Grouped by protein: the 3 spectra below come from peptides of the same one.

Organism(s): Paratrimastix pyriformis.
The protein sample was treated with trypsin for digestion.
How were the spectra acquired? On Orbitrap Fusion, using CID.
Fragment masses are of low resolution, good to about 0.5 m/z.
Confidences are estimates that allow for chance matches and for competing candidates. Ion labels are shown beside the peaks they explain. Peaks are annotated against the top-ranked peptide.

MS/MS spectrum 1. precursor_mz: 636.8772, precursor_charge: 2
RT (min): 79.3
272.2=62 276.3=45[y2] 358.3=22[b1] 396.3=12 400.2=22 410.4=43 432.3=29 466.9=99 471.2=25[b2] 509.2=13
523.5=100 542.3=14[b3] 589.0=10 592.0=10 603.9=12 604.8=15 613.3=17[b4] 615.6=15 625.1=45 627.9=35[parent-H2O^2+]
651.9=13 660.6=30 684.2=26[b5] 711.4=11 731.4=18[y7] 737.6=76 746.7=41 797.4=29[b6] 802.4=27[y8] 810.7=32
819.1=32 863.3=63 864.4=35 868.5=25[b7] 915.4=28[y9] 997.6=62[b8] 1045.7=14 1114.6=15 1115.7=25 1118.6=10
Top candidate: (+229.16)-QLAAALAETR
Match confidence: 99%

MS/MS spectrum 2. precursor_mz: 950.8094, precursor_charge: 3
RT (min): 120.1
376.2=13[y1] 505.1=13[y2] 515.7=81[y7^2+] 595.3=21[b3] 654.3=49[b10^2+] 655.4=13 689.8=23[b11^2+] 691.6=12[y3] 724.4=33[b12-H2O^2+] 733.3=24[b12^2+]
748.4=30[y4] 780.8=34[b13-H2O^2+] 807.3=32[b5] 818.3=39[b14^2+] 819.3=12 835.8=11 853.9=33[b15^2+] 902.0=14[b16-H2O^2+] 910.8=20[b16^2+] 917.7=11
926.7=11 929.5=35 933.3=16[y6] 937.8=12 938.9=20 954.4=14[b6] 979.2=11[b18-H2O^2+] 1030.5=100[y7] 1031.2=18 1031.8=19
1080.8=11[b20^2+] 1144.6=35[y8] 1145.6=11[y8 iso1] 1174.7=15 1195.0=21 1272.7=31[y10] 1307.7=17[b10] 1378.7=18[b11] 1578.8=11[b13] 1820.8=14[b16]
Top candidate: (+229.16)-YSDPDFPANAASLGANPGQGWEK(+229.16)
Match confidence: 99%

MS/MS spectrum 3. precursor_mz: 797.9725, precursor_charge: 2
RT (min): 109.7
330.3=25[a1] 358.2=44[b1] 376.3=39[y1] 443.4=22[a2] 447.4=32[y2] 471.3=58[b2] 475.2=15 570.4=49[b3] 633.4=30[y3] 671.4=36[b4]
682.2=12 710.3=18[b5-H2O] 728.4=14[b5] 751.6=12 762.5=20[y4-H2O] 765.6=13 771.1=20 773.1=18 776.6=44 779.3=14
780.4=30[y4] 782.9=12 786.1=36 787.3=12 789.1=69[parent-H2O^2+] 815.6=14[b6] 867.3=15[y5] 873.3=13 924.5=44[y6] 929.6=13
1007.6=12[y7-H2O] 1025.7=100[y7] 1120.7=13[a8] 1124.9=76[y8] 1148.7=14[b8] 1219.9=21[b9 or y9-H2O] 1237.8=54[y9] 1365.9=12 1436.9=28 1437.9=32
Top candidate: (+229.16)-QIVTGSFWAK(+229.16)
Match confidence: 99%

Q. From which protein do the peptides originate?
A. Calpain-type cysteine protease ADL1 (PAPYR_1126, A0ABQ8V085).